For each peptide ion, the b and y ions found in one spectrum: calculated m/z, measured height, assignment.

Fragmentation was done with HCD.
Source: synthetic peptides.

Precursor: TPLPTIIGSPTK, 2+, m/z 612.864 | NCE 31
147.113|40 <y1>;
199.108|310 <b2>;
312.192|320 <b3>;
345.213|100 <y3>;
409.245|20 <b4>;
432.245|40 <y4>;
457.271|310 <y9^2>;
489.267|110 <y5>;
513.813|70 <y10^2>;
562.340|30 <y11^2>;
602.351|120 <y6>;
715.435|80 <y7>;
816.483|100 <y8>;
880.514|10 <b9>;
913.535|999 <y9>;
1026.619|140 <y10>;
1123.672|10 <y11>

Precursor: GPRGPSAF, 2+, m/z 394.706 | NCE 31
155.081|30 <b2>;
166.086|999 <y1>;
233.132|40 <b5^2>;
237.123|150 <y2>;
276.648|20 <b6^2>;
311.183|120 <b3>;
312.167|20 <b7^2>;
368.204|90 <b4>;
465.257|40 <b5>;
552.289|390 <b6>;
623.326|669 <b7>;
634.331|30 <y6>

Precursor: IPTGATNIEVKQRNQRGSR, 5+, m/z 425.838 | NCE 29
175.119|150 <y1>;
211.144|40 <b2>;
262.151|20 <y2>;
319.172|20 <y3>;
334.516|20 <y8^3>;
369.213|40 <b4>;
377.215|40 <y9^3>;
410.238|350 <y10^3>;
440.250|50 <b5>;
453.252|999 <y11^3>;
490.946|420 <y12^3>;
501.271|20 <y8^2>;
528.961|300 <y13^3>;
541.298|30 <b6>;
562.643|210 <y14^3>;
586.322|160 <y15^3>;
603.332|20 <y5>;
605.330|500 <y16^3>;
614.853|20 <y10^2>;
639.012|480 <y17^3>;
655.341|50 <b7>;
671.363|30 <y18^3>;
679.374|40 <y11^2>;
792.938|30 <y13^2>;
843.461|30 <y14^2>